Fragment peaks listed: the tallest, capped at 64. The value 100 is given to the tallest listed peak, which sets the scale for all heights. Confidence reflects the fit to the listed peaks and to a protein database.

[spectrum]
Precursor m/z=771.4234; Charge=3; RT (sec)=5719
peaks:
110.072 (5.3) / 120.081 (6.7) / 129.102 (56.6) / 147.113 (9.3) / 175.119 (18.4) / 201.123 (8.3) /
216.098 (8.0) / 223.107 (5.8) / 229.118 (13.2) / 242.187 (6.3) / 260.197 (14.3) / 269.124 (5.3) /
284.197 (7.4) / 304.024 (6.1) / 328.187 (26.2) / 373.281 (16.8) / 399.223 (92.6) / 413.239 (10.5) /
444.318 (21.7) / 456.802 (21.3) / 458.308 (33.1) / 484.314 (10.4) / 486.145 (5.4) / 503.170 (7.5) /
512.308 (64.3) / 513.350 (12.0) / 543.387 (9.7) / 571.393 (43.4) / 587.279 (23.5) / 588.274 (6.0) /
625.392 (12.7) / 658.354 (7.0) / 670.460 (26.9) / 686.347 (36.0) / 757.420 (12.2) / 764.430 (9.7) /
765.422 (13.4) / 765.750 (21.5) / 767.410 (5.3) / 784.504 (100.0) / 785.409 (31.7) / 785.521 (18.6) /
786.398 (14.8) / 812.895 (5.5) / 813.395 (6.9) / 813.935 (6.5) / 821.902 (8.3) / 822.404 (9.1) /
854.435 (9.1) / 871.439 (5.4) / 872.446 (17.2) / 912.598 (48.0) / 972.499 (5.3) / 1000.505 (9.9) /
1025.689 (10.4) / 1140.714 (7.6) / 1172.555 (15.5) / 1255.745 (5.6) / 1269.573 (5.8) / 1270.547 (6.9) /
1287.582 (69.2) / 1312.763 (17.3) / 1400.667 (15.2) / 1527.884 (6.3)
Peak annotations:
784.504 y7
399.223 int. AEVV
1287.582 b12
912.598 y8
571.393 y5
686.347 b6
458.308 y4
785.409 b7
670.460 y6
328.187 int. EVV
587.279 b5
765.750 prec-17^3
456.802 y8^2
175.119 y1
1312.763 y12
872.446 b8
1172.555 b11
1400.667 b13
765.422 prec-18^3
229.118 int. EV
757.420 a7
513.350 y9^2
1025.689 y9
1000.505 b9
764.430 y14^2
822.404 b15^2+i
854.435 b8-18
201.123 int. EV-28
821.902 b15^2
216.098 int. SQ
1140.714 y10
284.197 int. IGI
658.354 a6
813.395 b15-17^2
1270.547 b12-17
242.187 int. IK
1269.573 b12-18
1255.745 y11
812.895 b15-18^2
871.439 b16^2
269.124 b2-17
767.410 b7-18
Peptide matches:
#1 ERTAEVVSQGDDIKNVIGIIR (99%)
Chemical formula: C98H170N30O34
Monoisotopic mass: 2311.2496 Da
Mass error: -0.5 ppm
Cleavages seen: 14 of 20
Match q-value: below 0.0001
Measured neutral mass: 2311.248 Da
Order taken from the database: E1-E5, G18-I20

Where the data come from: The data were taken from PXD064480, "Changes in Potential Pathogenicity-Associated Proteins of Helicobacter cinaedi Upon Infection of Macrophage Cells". Species sampled: Helicobacter cinaedi CCUG 18818 = ATCC BAA-847. The sample was digested using trypsin. Instrument | Q Exactive HF.